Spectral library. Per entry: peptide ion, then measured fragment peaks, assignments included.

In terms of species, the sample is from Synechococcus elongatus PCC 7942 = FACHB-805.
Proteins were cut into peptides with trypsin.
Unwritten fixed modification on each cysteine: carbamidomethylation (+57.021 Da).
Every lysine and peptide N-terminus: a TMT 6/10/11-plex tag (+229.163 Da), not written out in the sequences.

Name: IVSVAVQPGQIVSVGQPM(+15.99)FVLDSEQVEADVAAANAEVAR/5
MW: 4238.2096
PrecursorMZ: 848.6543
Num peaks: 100
110.072 19
112.113 27
120.081 65 F immonium
136.076 43
143.118 9
155.082 16
159.092 22
169.134 8
171.113 14
172.108 15
175.119 51 y1
181.097 9
183.113 8
183.149 13
183.186 11
186.088 15
187.108 8
195.150 20
197.129 16
201.124 11
211.181 100
215.139 8
217.082 12
223.144 11
225.196 38
228.135 18
229.119 10
230.171 59 cleaved tag
239.176 65
242.150 11 int VAA
245.096 20
246.156 8 y2
248.181 16
253.191 34
283.140 55 int QPG
288.203 15
320.198 10
343.255 21 b1
345.140 9 int SEQ
345.225 11 y3
350.234 12
376.276 52
392.164 14 int PM(+15.99)F
396.225 18 int AVQP
433.281 12
442.323 14 b2
473.329 13
490.262 21
490.320 10
491.232 13 int PM(+15.99)FV
495.293 20 int PGQIV
523.345 8
529.357 19 b3
545.305 9 y5
572.214 40
594.383 16
604.363 28
628.424 43 b4
644.898 12
659.348 20 y6
668.384 9
699.461 98 b5
701.908 8
702.411 11
703.255 17
703.430 15
707.465 10
719.341 11 int PM(+15.99)FVLD
730.385 30 y7
757.433 8
798.530 50 b6
801.422 48 y8
803.393 10
816.340 9
844.526 9
852.474 12
852.975 20
866.472 10
872.459 58 y9
887.374 8
889.511 12
909.987 8
926.588 64 b7
971.528 15 y10
1003.508 13
1017.568 9
1040.047 10
1040.545 22
1053.544 13
1069.058 20
1086.555 19 y11
1097.066 22
1097.569 44
1151.545 10
1153.608 22
1154.110 61
1157.593 17 y12
1186.681 9
1286.635 16 y13
1474.762 8
Confidence: 98%

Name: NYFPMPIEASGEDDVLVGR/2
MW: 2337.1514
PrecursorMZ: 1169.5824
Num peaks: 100
110.072 15
112.087 6 R-NH3 immonium
120.081 33 F immonium
136.076 14 Y immonium
155.082 6
157.097 4 int VG
158.093 9 y1-NH3
169.134 8
173.150 9
175.119 38 y1
176.160 5
183.149 10 int PI-CO
185.092 5
186.153 7
188.160 4
197.129 6
201.106 5 int PM-CO
211.144 7 int PI
211.670 8
211.679 30
212.103 5
215.114 5 y2-NH3
221.129 4
226.119 6
229.101 5 int PM
230.170 100 cleaved tag
232.141 13 y2
248.181 69
273.212 6
284.124 6
297.156 8
301.207 5
314.182 5 y3-NH3
316.219 12 a1
325.187 8
330.234 5
331.206 7 y3
340.186 13 int PIE
344.213 73 b1
345.197 7
358.228 11
359.213 8
376.276 16
409.230 6
411.223 5 int PIEA
433.297 5
444.293 9 y4
451.267 5
479.282 59 a2
507.277 93 b2
519.289 6
529.318 8
543.362 63 y5
548.361 6
560.351 5
600.354 7
609.323 7
609.884 6
626.350 44 a3
651.404 7
651.905 7
654.345 87 b3
658.388 41 y6
660.406 6
660.910 8
676.385 4
677.390 5
715.417 8
751.398 11 b4
763.418 10
764.422 12
773.416 11 y7
854.444 9 a5
862.488 11
882.438 33 b5
914.372 5
934.565 4
959.479 9 y9
975.569 5
1046.517 9 y10
1077.094 5
1091.602 5
1092.577 6 b7
1098.614 6
1112.613 5
1117.549 22 y11
1161.068 5 precursor-NH3++
1221.620 7 b8
1246.595 11 y12
1456.729 41 y14
1544.665 5
1587.765 9 y15
1666.806 5 y16-H2O
1684.823 95 y16
1795.810 5 b14
1831.889 21 y17
1994.956 13 y18
2108.998 7
2166.015 5
2181.040 16
Confidence: 99%

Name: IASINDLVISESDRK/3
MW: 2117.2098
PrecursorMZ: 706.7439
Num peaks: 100
110.072 28
115.087 5
120.081 21
136.076 25
157.134 4
158.093 5
159.077 5
173.150 6
175.119 23
176.160 5
184.072 7
186.087 5
186.153 5
188.160 6
201.123 5
230.078 4
230.170 100 cleaved tag
248.181 55
255.109 9
266.692 22 y2++
273.119 9
301.208 4
315.260 16 a1
320.205 6
334.197 79
342.141 11
343.161 6 int IND
343.254 18 b1
363.721 25
367.723 6 y4++
372.727 14
374.190 9
376.276 21 y1
399.240 26
414.292 15 b2
422.242 6
433.297 5
443.282 5
477.324 9
490.773 5
492.266 13
499.777 56
501.324 16 b3
508.783 29
515.304 8
515.351 4 y2-NH3
532.377 7 y2
535.297 5
544.330 19
548.325 5
564.338 5
581.836 5 y8++
587.012 5
590.408 8
614.408 10 b4
626.300 6
638.377 14 y9++
639.404 5
657.413 32
662.371 16
674.879 5
686.060 7
700.740 5 precursor-H2O+++
701.074 8 precursor-NH3+++
717.410 4 y4-NH3
726.435 11
728.450 4 b5
741.328 5
744.445 18
752.913 4 y11++
761.441 6
772.966 5
773.470 5
797.472 8
809.454 4 y12++
815.483 14 a6
843.478 40 b6
852.972 8 y13++
880.019 9
880.983 10
888.490 12 y14++
921.517 13
929.526 6
933.482 10 y6-NH3
944.548 5
945.034 4
950.509 11 y6
956.561 15 b7
972.041 4
980.550 10
981.051 19
982.556 17
1016.559 4
1046.571 6 y7-NH3
1055.629 8 b8
1063.596 13 y7
1069.581 5
1087.594 10
1162.668 6 y8
1504.810 6 y11
Confidence: 99%

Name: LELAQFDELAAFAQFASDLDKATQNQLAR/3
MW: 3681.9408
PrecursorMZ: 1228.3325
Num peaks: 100
120.081 37 F immonium
173.150 8
175.119 42 y1
175.157 8
185.129 6 int LA
188.160 6
191.118 6 int AF-CO
200.103 12 int AQ
219.113 11 int AF
230.171 100 cleaved tag
245.077 16 int DE
246.157 10 y2
248.181 7
263.103 12 int FD
290.150 6 int AAF
315.260 26 a1
343.254 37 b1
345.198 6
347.172 9 int AQF
358.161 6 int DEL
359.240 8 y3
376.276 10
391.161 7 int QFD
392.146 17 int FDE
392.742 8
444.303 13 a2
466.277 9
472.297 83 b2
487.299 57 y4
523.790 12
557.387 13 a3
584.314 6 y5-NH3
585.381 59 b3
588.312 22
601.342 9 y5
602.324 11
628.424 7 a4
629.876 53 y9++
644.853 15
656.419 67 b4
673.446 8
680.372 13
729.400 7 y6
743.931 27 y11++
744.431 30 y11++ M+1
756.482 12 a5
784.477 74 b5
830.450 11 y7
845.462 7
880.981 7
901.486 16 y8
931.547 27 b6
954.512 7
1016.536 7
1018.544 6
1046.573 50 b7
1053.563 6 y17++
1054.061 10 y17++ M+1
1102.618 7
1127.595 14
1147.623 8 a8
1163.116 10
1175.616 67 b8
1198.633 9
1222.651 8 precursor-NH3+++
1222.983 23 precursor-NH3+++ M+1
1255.177 6
1258.745 27 y9
1288.700 31 b9
1319.698 9
1359.738 31 b10
1373.776 7 y10
1374.773 8 y10 M+1
1377.211 6
1430.774 24 b11
1450.745 9
1486.856 14 y11
1487.858 16 y11 M+1
1550.295 7
1577.851 9 b12
1601.886 6 y12
1602.882 8 y12 M+1
1649.883 7
1671.878 9 y13-NH3
1688.917 14 y13
1689.915 19 y13 M+1
1755.409 7
1759.951 16 y14
1760.953 21 y14 M+1
1763.921 13
1907.023 13 y15
1908.023 20 y15 M+1
2019.062 7
2035.083 7 y16
2036.080 10 y16 M+1
2106.119 8 y17
2107.120 15 y17 M+1
2254.190 11
2325.222 9
2396.276 6
Confidence: 90%

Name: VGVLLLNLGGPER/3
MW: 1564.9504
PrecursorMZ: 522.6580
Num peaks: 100
110.072 16
112.087 4 R-NH3 immonium
115.087 3
116.071 3
120.081 8
125.108 2
136.076 4
141.102 2
155.082 3 int GP
155.118 2
157.109 2 y1-H2O
158.092 7 y1-NH3
175.119 31 y1
183.113 4
199.108 3 int PE-CO
199.181 4
200.139 8 int LN-CO
209.140 2
211.108 3
212.103 4 int GGP
215.114 2
219.080 1
226.119 2
227.103 7 int PE
228.134 10 int LN
229.119 2
230.170 23 cleaved tag
244.130 2
246.156 5
247.074 1
247.197 2
248.181 14
256.149 5
268.150 2
269.125 2
275.125 2
284.124 3 int GPE
287.135 2 y2-NH3
296.197 2
301.244 4 a1
313.151 2
315.193 2
316.184 3
329.239 8 b1
331.217 2
341.146 3 int GGPE
341.182 3
343.254 3
356.252 1
366.178 3
371.176 3
376.275 4
379.209 1
380.219 5
384.188 13 y3-NH3
386.190 5
386.260 17 b2
393.219 2
401.214 5 y3
408.243 4
424.204 3
441.209 7 y4-NH3
444.302 2
445.789 2
456.338 3
457.334 18 a3
458.236 13 y4
481.308 3
485.329 72 b3
495.306 3
498.231 7 y5-NH3
505.335 2
515.258 60 y5
515.339 2
518.268 2
530.842 2
549.315 1
570.418 9 a4
573.351 3
587.865 3
598.413 100 b4
601.860 3
603.407 2
604.331 3
628.342 19 y6
633.296 4
638.325 2
673.875 2
683.501 6 a5
690.439 3
711.497 53 b5
725.358 10 y7-NH3
742.385 26 y7
753.353 3
824.581 9 b6
838.443 8 y8-NH3
855.470 7 y8
938.622 6 b7
951.524 2 y9-NH3
968.553 2 y9
Confidence: 99%

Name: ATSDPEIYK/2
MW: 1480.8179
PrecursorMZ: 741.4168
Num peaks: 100
110.072 8
112.088 2
120.081 2
136.076 3 Y immonium
142.127 2
146.504 1
146.679 1
155.014 1
156.123 2
159.998 4
163.783 1
167.056 3
173.150 6
175.119 10
175.156 3
186.153 4
188.160 4
207.849 2
227.103 3
230.170 74 cleaved tag
239.095 2
245.182 4
247.178 2
247.198 2
248.181 35
273.212 14 a1
289.162 2
299.062 7
301.207 23 b1
301.244 4
329.239 11
334.200 2
341.146 2
359.029 2
364.187 2
372.282 5
374.259 2 a2
376.276 18 y1
400.276 4
402.255 5 b2
414.158 2
414.326 2
432.168 5
436.185 3
442.323 14
444.293 14
461.293 2 a3
470.283 3
484.281 3
487.308 3
489.288 5 b3
532.330 5
539.340 15 y2
544.325 2
555.407 19
572.329 3
583.341 2
583.404 7
586.304 3 b4-H2O
599.336 2
604.314 67 b4
604.357 3
609.310 11
610.390 2
627.392 6
652.422 10 y3
654.474 16
661.330 100
674.850 3
681.343 2
687.385 2
709.399 31
713.515 4
721.396 2
723.403 4
724.401 4
732.411 5 precursor-H2O++
733.882 2
802.417 4 a6
827.881 2
830.410 13 b6
878.519 54 y5
905.467 3
915.501 2 a7
943.497 5 b7
965.956 2
974.500 4
1018.521 5
1106.559 3 b8
1148.813 2
1181.629 5 y8
1191.567 2
1252.663 3
1260.664 2
1263.673 5
1309.700 2
1324.701 4
1325.703 5
1327.710 20
1440.703 2
Confidence: 99%